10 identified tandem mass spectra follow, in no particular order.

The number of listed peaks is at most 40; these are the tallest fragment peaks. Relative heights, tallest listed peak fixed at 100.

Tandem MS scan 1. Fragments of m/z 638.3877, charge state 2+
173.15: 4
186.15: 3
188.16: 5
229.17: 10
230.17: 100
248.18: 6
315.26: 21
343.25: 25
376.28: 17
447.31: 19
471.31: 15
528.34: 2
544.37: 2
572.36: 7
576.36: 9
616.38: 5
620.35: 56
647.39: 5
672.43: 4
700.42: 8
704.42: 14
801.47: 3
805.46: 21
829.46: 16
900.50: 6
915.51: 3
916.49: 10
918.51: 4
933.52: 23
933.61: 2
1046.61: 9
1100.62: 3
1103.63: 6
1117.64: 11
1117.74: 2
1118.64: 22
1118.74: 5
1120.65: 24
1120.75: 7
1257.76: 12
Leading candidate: [TMT6plex]-IQTGAEAK[TMT6plex] (0.99)
Peak identities:
376.28,y1
447.31,y2
576.36,y3
647.39,y4
704.42,y5
805.46,y6
933.52,y7
343.25,b1
471.31,b2
572.36,b3
700.42,b5
829.46,b6
900.50,b7
915.51,y7-H2O
916.49,y7-NH3
315.26,a1
544.37,a3
672.43,a5
801.47,a6
230.17,intact tag

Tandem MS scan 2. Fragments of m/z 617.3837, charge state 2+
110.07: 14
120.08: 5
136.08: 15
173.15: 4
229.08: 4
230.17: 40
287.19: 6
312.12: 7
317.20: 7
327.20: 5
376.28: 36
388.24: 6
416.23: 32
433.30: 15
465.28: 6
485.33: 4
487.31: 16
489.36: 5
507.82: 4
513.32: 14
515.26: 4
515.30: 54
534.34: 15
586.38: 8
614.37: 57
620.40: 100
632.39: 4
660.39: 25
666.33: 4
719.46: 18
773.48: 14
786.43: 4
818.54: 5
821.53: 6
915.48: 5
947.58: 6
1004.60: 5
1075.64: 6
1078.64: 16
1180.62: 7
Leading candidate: [TMT6plex]-GEVVPFK[TMT6plex] (0.98)
Peak identities:
376.28,y1
620.40,y3
719.46,y4
818.54,y5
947.58,y6
287.19,b1
416.23,b2
515.30,b3
614.37,b4
465.28,y6-H2O 2+
388.24,a2
487.31,a3
586.38,a4
120.08,immonium F
230.17,intact tag

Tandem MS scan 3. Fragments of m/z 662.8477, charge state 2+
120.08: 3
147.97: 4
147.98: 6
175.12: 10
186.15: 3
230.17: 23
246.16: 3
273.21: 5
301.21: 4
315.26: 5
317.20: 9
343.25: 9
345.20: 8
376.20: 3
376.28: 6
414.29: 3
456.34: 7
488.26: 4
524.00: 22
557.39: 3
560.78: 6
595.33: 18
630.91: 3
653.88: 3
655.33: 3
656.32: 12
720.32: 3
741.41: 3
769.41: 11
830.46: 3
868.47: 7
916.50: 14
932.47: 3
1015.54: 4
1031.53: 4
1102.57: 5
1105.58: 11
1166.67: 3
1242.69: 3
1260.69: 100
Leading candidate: [TMT6plex]-DM[Oxidation]NNLVFAR (0.90)
Peak identities:
175.12,y1
246.16,y2
345.20,b1
720.32,b4
932.47,b6
376.20,y3-NH3
916.50,y8-CH4SO
656.32,b4-CH4SO
769.41,b5-CH4SO
868.47,b6-CH4SO
1015.54,b7-CH4SO
317.20,a1
120.08,immonium F
230.17,intact tag

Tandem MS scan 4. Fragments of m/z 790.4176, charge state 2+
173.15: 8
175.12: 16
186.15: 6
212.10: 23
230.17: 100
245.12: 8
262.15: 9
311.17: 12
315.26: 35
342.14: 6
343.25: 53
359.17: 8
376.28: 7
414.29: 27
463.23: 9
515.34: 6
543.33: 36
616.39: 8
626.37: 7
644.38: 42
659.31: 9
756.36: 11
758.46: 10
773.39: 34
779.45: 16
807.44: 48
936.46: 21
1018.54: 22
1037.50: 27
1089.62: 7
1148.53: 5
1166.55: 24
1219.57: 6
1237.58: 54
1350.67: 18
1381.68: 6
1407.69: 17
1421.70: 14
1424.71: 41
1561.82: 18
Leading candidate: [TMT6plex]-LAETYPNVSNSR (0.99)
Peak identities:
175.12,y1
262.15,y2
463.23,y4
773.39,y7
936.46,y8
1037.50,y9
1166.55,y10
1237.58,y11
343.25,b1
414.29,b2
543.33,b3
644.38,b4
807.44,b5
1018.54,b7
245.12,y2-NH3
359.17,y3-NH3
659.31,y6-NH3
756.36,y7-NH3
1148.53,y10-H2O
1219.57,y11-H2O
626.37,b4-H2O
315.26,a1
515.34,a3
616.39,a4
779.45,a5
212.10,internal PN
311.17,internal PNV
230.17,intact tag

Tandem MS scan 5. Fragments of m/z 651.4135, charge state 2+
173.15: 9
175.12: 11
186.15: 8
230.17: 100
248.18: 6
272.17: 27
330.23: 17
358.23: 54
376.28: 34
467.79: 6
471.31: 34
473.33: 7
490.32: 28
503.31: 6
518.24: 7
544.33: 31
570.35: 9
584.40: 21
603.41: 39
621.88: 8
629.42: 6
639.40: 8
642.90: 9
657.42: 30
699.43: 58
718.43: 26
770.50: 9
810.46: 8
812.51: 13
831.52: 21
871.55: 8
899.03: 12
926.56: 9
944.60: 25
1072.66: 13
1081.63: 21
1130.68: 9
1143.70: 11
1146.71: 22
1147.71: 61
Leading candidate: [TMT6plex]-QLIDINK[TMT6plex] (0.99)
Peak identities:
376.28,y1
490.32,y2
603.41,y3
718.43,y4
831.52,y5
944.60,y6
358.23,b1
471.31,b2
584.40,b3
699.43,b4
812.51,b5
926.56,b6
330.23,a1
642.90,prec-NH3 2+
230.17,intact tag

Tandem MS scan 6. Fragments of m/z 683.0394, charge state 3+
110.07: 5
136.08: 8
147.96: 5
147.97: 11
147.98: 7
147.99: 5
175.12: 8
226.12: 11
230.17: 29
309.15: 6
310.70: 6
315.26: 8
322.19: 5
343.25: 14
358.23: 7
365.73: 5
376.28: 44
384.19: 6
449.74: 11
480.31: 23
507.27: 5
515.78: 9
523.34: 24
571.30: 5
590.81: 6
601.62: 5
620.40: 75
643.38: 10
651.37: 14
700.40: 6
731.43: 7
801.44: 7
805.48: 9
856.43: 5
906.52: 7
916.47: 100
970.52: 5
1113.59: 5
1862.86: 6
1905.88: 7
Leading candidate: [TMT6plex]-LHYGTDPQTGQPFK[TMT6plex] (0.99)
Peak identities:
376.28,y1
523.34,y2
620.40,y3
310.70,y3 2+
805.48,y5
906.52,y6
343.25,b1
480.31,b2
643.38,b3
322.19,b3 2+
700.40,b4
801.44,b5
916.47,b6
507.27,b7 2+
571.30,b8 2+
731.43,y4-NH3
449.74,b6-H2O 2+
315.26,a1
226.12,internal PQ
384.19,internal PQTG
110.07,immonium H
136.08,immonium Y
230.17,intact tag

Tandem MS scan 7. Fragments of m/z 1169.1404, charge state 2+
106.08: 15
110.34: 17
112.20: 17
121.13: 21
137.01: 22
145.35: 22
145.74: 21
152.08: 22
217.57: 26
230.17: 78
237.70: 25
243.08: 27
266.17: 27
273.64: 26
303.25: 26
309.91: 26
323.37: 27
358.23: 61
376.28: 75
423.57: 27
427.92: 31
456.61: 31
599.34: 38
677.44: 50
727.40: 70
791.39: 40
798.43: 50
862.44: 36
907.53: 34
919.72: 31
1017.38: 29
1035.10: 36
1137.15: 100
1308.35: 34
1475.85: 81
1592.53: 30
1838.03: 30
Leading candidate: [TMT6plex]-QM[Oxidation]ASQAPAVSTLTESTLK[TMT6plex] (0.90)
Peak identities:
376.28,y1
677.44,y4
907.53,y6
1475.85,y12
358.23,b1
791.39,b5
862.44,b6
599.34,b4-CH4SO
727.40,b5-CH4SO
798.43,b6-CH4SO
1137.15,prec-CH4SO 2+
230.17,intact tag

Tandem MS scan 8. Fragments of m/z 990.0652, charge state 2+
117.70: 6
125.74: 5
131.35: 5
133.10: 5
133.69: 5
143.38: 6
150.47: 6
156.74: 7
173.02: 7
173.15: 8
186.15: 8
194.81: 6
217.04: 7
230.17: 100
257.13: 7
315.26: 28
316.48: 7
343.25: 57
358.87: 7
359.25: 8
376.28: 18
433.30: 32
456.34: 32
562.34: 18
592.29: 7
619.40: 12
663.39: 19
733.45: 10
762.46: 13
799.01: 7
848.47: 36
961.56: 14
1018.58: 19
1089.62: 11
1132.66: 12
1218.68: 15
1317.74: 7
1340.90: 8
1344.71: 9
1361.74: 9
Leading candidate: [TMT6plex]-ILYNDLGAQVTEGK[TMT6plex] (0.99)
Peak identities:
376.28,y1
433.30,y2
562.34,y3
663.39,y4
762.46,y5
343.25,b1
456.34,b2
619.40,b3
848.47,b5
961.56,b6
1018.58,b7
1089.62,b8
359.25,y1-NH3
315.26,a1
257.13,internal GAQ
230.17,intact tag

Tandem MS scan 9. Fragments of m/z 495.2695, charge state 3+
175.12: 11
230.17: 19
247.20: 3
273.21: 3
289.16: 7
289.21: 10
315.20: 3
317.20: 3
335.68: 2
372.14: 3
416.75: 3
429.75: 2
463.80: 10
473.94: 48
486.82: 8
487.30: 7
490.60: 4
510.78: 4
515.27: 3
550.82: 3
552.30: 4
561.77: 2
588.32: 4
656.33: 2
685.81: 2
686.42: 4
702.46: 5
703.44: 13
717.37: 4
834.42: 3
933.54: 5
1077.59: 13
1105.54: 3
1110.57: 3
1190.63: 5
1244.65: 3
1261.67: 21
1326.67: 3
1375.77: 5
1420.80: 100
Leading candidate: [TMT6plex]-SM[Oxidation]STEGNK[TMT6plex]R (0.99)
Peak identities:
175.12,y1
703.44,y4
416.75,y5 2+
933.54,y6
510.78,y7 2+
317.20,b1
315.20,y3-NH3 2+
686.42,y4-NH3
588.32,b4-CH4SO
717.37,b5-CH4SO
289.21,a1
473.94,prec-CH4SO 3+
230.17,intact tag

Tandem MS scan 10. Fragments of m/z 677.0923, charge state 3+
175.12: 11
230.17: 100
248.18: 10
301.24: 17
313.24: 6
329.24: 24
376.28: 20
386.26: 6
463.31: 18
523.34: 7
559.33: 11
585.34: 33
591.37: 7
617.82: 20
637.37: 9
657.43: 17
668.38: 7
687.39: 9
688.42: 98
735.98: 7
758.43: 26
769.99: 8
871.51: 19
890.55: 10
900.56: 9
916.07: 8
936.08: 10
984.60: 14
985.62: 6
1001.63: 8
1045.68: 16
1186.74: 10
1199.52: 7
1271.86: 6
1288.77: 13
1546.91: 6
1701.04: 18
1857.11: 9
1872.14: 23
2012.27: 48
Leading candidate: [TMT6plex]-VTEQALLK[TMT6plex]PQSK[TMT6plex] (0.99)
Peak identities:
376.28,y1
463.31,y2
591.37,y3
688.42,y4
1045.68,y5
523.34,y5 2+
1271.86,y7
735.98,y9 2+
1701.04,y11
329.24,b1
559.33,b3
687.39,b4
758.43,b5
871.51,b6
984.60,b7
301.24,a1
230.17,intact tag

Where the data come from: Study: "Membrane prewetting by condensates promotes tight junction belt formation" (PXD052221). Biological source: Canis lupus familiaris. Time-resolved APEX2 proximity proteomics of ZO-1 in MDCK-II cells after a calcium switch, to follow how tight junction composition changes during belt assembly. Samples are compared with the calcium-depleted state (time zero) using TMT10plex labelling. The proteins underwent trypsin digestion. For these measurements the instrument was Orbitrap Fusion Lumos.